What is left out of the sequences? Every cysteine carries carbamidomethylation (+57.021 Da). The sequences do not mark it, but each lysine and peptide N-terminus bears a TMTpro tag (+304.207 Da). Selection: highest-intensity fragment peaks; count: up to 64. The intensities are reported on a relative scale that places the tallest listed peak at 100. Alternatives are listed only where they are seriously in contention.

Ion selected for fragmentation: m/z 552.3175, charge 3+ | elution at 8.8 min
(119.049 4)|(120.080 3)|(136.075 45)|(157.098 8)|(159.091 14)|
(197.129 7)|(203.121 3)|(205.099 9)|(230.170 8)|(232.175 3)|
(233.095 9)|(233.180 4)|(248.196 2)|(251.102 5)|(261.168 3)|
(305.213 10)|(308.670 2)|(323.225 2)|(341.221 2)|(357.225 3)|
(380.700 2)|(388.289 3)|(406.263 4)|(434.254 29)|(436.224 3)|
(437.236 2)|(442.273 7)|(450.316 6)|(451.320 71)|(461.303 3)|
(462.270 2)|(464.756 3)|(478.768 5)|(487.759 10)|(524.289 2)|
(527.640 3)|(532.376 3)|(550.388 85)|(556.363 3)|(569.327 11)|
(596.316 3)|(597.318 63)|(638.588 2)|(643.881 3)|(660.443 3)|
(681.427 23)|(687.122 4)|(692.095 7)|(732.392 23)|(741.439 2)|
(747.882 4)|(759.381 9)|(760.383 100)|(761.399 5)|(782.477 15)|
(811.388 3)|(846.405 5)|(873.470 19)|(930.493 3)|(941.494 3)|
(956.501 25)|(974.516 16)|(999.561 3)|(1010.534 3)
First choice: EYYITMVK [very strong, 99%]
Chemical formula: C65[13C]14H125N11[15N]4O20S; Calculated mass: 1653.9297 Da; Precursor error: +0.6 ppm; Intensity explained: 75%; Measured neutral mass: 1653.931 Da; Order not fixed by the main ion series: none
Annotated peaks: 760.383 is b3, 550.388 is y2, 451.320 is y1, 597.318 is b2, 136.075 is imm(Y), 434.254 is b1, 956.501 is b5-H2O, 681.427 is y3, 732.392 is a3, 873.470 is b4, 974.516 is b5, 782.477 is y4, 569.327 is a2, 305.213 is intact tag, 205.099 is internal-TM-CO, 233.095 is internal-TM, 406.263 is a1, 532.376 is y2-H2O, 341.221 is y3++

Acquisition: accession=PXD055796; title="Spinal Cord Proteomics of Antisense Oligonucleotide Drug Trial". This sample is of Homo sapiens origin. Conditions of this sample: run type: fraction series; material: spinal cord tissue; extract: high-pH reversed-phase peptide fraction; fraction: 06. Proteins were digested with trypsin. The peptide ions were fragmented by HCD; the mass spectrometer was Orbitrap Astral.